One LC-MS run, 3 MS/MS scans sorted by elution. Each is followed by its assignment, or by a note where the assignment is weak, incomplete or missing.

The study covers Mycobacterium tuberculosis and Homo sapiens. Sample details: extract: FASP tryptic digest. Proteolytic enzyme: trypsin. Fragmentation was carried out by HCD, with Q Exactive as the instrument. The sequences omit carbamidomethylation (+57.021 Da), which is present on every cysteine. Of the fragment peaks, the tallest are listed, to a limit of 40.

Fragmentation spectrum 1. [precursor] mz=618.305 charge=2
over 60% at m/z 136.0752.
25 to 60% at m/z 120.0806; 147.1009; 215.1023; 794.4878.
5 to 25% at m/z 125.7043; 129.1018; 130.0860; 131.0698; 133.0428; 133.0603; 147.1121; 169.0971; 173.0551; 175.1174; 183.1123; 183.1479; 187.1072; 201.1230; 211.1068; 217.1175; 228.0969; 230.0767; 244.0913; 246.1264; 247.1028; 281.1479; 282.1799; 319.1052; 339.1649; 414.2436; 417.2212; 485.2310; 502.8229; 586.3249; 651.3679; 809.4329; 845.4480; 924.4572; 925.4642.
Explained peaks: y1 = 175.12, y3 = 417.22, y7 = 845.45, b1 = 173.06, b2 = 244.09, immonium F = 120.08
Rank 1: (+43.01)-EAFTVIDQNR - toss-up

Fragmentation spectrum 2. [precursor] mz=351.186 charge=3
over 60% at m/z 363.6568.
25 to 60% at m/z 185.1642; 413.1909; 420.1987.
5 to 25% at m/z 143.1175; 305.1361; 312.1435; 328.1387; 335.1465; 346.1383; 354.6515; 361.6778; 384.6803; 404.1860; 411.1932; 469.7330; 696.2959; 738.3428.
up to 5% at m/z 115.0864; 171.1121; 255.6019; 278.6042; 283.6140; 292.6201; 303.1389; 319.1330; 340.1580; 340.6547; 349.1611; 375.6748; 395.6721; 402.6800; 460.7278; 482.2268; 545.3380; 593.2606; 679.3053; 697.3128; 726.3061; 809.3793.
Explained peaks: no assignments
Rank 1: no peptide assigned

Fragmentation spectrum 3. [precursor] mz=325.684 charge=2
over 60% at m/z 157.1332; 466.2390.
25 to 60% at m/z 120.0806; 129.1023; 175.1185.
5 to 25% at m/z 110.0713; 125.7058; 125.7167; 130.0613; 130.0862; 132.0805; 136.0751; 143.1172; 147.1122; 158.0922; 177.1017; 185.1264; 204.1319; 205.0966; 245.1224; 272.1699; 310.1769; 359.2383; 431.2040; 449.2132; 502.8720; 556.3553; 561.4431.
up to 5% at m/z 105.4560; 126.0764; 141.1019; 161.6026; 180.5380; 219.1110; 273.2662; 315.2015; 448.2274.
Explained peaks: no assignments
Rank 1: no reliable match